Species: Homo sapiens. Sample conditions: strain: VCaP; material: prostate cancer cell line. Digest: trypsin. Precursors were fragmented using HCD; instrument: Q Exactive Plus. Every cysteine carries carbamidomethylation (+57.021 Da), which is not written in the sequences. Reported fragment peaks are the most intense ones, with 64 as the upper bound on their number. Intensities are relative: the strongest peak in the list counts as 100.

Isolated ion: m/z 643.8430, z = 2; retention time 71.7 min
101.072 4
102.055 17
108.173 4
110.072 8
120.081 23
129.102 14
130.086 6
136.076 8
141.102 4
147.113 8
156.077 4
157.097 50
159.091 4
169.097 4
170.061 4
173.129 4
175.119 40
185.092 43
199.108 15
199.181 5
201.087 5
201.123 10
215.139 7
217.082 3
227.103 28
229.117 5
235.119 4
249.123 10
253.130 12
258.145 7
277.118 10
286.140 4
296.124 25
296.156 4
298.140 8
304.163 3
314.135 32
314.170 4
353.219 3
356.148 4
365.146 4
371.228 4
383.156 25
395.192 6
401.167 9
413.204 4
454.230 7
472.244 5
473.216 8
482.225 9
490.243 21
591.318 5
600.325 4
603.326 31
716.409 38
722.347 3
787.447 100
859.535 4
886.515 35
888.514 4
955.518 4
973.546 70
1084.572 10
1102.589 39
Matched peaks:
175.119 y(1) +R
304.163 y(2) +E
490.243 y(3) +W
603.326 y(4) +I
716.409 y(5) +L
787.447 y(6) +A
886.515 y(7) +V
973.546 y(8) +S
1102.589 y(9) +E
600.325 y(10)²⁺ +P
185.092 b(2) +SP
314.135 b(3) +E
401.167 b(4) +S
473.216 y(3)-NH3
1084.572 y(9)-H2O
591.318 y(10)-H2O²⁺
296.124 b(3)-H2O
383.156 b(4)-H2O
482.225 b(5)-H2O
157.097 a(2)
286.140 a(3)
199.108 internal PE-CO
217.082 internal ES
227.103 internal PE
258.145 internal SVA
371.228 internal SVAL
413.204 internal PESV
102.055 immonium E
159.091 immonium W
Sequence: SPESVALIWER (99%)
Chemical formula: C58H91N15O18
Monoisotopic mass: 1285.6667 Da
Error: +3.7 ppm
Intensity explained: 75%
Bonds covered: 10 of 10
Precursor neutral mass: 1285.671 Da